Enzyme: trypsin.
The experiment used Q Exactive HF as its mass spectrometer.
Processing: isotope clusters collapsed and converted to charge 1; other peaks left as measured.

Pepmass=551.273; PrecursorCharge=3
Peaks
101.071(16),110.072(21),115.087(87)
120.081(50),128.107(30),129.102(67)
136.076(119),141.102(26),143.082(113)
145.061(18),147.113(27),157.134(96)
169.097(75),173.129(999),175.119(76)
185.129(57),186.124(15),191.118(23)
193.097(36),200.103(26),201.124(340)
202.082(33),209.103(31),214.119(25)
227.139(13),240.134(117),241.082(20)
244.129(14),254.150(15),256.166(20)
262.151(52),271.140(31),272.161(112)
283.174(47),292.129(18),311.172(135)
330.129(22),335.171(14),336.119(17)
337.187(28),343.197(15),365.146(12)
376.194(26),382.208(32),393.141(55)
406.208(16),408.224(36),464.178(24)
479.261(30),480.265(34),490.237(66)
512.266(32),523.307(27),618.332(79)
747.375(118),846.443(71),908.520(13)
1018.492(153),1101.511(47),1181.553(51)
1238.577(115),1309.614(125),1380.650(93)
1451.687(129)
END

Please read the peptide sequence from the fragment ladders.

Charge 3+ and m/z 551.273 put the neutral mass of the precursor at 1650.797 Da.

y-ion series, C-terminus onward, starting at 19.018 (water plus a proton):
y1 175.119: +156.101 = R
y2 262.151: +87.032 = S
y3 376.194: +114.043 = N
y4 490.237: +114.043 = N
y5 618.332: +128.095 = K
y6 747.375: +129.043 = E
y7 846.443: +99.068 = V
y8 1018.492: +172.049 = D(+57.02)
y9 1181.553: +163.061 = Y
y10 1238.577: +57.024 = G
y11 1309.614: +71.037 = A
y12 1380.650: +71.036 = A
y13 1451.687: +71.037 = A
From the last y ion up to MH+: 200.12 = a gap that may be L/I + S, or T + V (this step gives no order)

b series, read from the N-terminus, beginning at a proton (1.007):
b2 201.124: +200.117 = a gap that may be L/I + S, or T + V (this step gives no order)
b3 272.161: +71.037 = A
b4 343.197: +71.036 = A

Together the steps give <200.117>AAAGYD[Carbamidomethyl]VEKNNSR, with each open stretch written as its mass.

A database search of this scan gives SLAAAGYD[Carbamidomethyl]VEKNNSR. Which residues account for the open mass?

The gap of 200.117 is SL, calculated 200.116.
Whole peptide: calculated 1650.796 Da, measured 1650.797.

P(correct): 90%
Explained peaks: 115.087 AA-CO internal, 136.076 Y immonium, 143.082 AA internal, 157.134 LA-CO internal, 173.129 a2, 175.119 y1, 185.129 LA internal, 200.103 AAG internal, 201.124 b2, 202.082 NS internal, 214.119 AAA internal, 254.150 b3-H2O, 256.166 LAA internal, 262.151 y2, 271.140 AAAG internal, 272.161 b3, 292.129 AGY internal, 336.119 YD[Carbamidomethyl] internal, 343.197 b4, 376.194 y3, 393.141 GYD[Carbamidomethyl] internal, 464.178 AGYD[Carbamidomethyl] internal, 490.237 y4, 618.332 y5, 747.375 y6, 846.443 y7, 1018.492 y8, 1181.553 y9, 1238.577 y10, 1309.614 y11, 1380.650 y12, 1451.687 y13